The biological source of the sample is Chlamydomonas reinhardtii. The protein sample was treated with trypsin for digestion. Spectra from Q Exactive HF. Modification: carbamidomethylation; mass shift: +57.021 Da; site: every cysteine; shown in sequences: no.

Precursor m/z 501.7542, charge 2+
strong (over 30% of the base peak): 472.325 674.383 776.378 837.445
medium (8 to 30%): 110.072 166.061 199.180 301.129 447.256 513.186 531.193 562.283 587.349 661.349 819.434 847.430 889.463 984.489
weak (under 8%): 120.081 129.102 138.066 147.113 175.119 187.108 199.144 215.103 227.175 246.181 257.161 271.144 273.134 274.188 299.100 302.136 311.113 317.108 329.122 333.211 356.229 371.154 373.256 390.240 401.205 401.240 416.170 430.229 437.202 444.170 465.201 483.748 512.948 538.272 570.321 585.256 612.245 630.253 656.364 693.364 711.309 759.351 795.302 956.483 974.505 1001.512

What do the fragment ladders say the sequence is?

The precursor, m/z 501.7542 with charge state 2+, has neutral mass 1001.494 Da.

y series read C-terminus first; origin at water plus a proton (19.018):
y1 175.119: +156.101 = R
y2 274.188: +99.069 = V
y3 373.256: +99.068 = V
y4 472.325: +99.069 = V
y5 587.349: +115.024 = D
y6 674.383: +87.034 = S
y7 837.445: +163.062 = Y
From the final y ion to the whole peptide (MH+): 165.06 = H with the terminal +27.99

Stepping through the b ions from the N-terminus, beginning from a proton (1.007):
b1 166.061: +165.054 = H with the terminal +27.99
b2 329.122: +163.061 = Y
b? 630.253: +301.131 = unidentified residues
MH+ minus water minus the last b ion: 354.24 = unidentified residues

Peptide: [Formyl]-HYSDVVVR | calculated mass: 1001.493 Da.

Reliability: fairly confident
Explained peaks:
y1 175.119
y2 274.188
y3 373.256
y4 472.325
y5 587.349
y6 674.383
y7 837.445
b1 166.061
b2 329.122
b5 630.253
y2-NH3 257.161
y3-NH3 356.229
y5-NH3 570.321
y7-H2O 819.434
b2-H2O 311.113
b5-H2O 612.245
b6-H2O 711.309
a1 138.066
a2 301.129
internal DV-CO 187.108
internal VV 199.144
internal DV 215.103
internal SDV 302.136
internal SDVV 401.205
internal YSDV 465.201
immonium H 110.072